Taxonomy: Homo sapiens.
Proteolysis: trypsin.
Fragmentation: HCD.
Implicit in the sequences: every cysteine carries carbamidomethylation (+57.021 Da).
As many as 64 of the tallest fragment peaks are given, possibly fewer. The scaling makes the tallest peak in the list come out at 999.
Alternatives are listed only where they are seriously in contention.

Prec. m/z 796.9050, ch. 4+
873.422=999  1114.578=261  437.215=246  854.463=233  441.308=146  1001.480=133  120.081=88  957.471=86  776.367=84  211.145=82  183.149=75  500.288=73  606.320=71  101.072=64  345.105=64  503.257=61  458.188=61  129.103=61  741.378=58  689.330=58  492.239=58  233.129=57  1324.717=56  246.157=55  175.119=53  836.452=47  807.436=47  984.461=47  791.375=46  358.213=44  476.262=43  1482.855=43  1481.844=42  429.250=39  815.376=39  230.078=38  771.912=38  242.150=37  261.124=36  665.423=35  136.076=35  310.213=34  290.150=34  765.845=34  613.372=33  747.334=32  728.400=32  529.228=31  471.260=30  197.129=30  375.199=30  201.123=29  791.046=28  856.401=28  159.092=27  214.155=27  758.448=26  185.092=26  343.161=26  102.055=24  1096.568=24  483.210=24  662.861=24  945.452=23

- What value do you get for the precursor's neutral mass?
  The expression (m/z − 1.00728) × 4 evaluates to 3183.591 Da.

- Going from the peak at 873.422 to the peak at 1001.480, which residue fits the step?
  Measured gap 128.058 versus residue mass 128.059: a match to glutamine (Q).

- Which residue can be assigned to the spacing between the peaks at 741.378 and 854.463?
  Difference 113.085, in line with leucine or isoleucine (L/I) (residue mass 113.084).

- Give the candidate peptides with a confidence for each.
  1) KPVEEGTLPYPIFAAIDNDLQPSWQEAR - 98%

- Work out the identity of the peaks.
  175.119 y1 | 246.157 y2 | 375.199 y3 | 503.257 y4 | 689.330 y5 | 776.367 y6 | 873.422 y7 | 437.215 y7(2+) | 1001.480 y8 | 741.378 b7 | 854.463 b8 | 476.262 b9(2+) | 1114.578 b10 | 606.320 b11(2+) | 1324.717 b12 | 662.861 b12(2+) | 771.912 b14(2+) | 807.436 b15(2+) | 856.401 y7-NH3 | 984.461 y8-NH3 | 492.239 y8-H2O(2+) | 836.452 b8-H2O | 1096.568 b10-H2O | 183.149 LP-CO internal | 185.092 PS internal | 197.129 PV internal | 211.145 LP internal | 214.155 LQ-CO internal | 230.078 DN internal | 233.129 PY-CO internal | 242.150 LQ internal | 261.124 PY internal | 290.150 FAA internal | 343.161 IDN internal | 345.105 DND internal | 358.213 PIF internal | 429.250 PIFA internal | 458.188 IDND internal | 471.260 LPYP internal | 500.288 PIFAA internal | 613.372 PIFAAI internal | 101.072 imm. Q | 102.055 imm. E | 120.081 imm. F | 136.076 imm. Y | 159.092 imm. W